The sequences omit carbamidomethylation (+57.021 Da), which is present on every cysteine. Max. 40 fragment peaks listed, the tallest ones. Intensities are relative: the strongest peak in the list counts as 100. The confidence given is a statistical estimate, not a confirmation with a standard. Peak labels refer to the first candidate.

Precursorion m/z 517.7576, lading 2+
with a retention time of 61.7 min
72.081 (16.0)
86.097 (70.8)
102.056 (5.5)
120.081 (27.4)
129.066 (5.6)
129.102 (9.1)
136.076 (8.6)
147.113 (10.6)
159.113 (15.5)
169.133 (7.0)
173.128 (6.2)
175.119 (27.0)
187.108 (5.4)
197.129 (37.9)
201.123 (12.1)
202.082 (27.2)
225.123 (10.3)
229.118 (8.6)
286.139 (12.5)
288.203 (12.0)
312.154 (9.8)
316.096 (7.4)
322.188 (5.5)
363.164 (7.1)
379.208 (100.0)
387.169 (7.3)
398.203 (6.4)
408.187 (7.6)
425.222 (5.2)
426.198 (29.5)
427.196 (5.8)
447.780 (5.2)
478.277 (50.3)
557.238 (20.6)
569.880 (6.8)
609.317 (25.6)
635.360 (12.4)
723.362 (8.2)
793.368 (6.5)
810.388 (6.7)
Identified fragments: y1 +R 175.119, y2 +F 322.188, y3 +G 379.208, y4 +V 478.277, y5 +M 609.317, y6 +N 723.362, y7 +S 810.388, b2 +[Gln->pyro-Glu]-QI 225.123, b3 +S 312.154, b4 +N 426.198, b5 +M 557.238, y7-NH3 793.368, b4-H2O 408.187, a2 197.129, a4 398.203, internal IS-CO 173.128, internal IS 201.123, internal SN 202.082, immonium V 72.081, immonium L/I 86.097, immonium F 120.081
Possible sequences: {"[Gln->pyro-Glu]-QISNMVGFR": "99%"}
Chemical formula: C45H71N13O13S | Error: -0.8 ppm | Intensity explained: 76% | Cleavages seen: 7 of 8 | Protein's organism: Psylliodes chrysocephalus | Order taken from the database: Q1-I2

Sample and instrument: organism=Psylliodes chrysocephalus. For digestion, trypsin was used. Acquisition details: instrument Q Exactive, fragmentation HCD.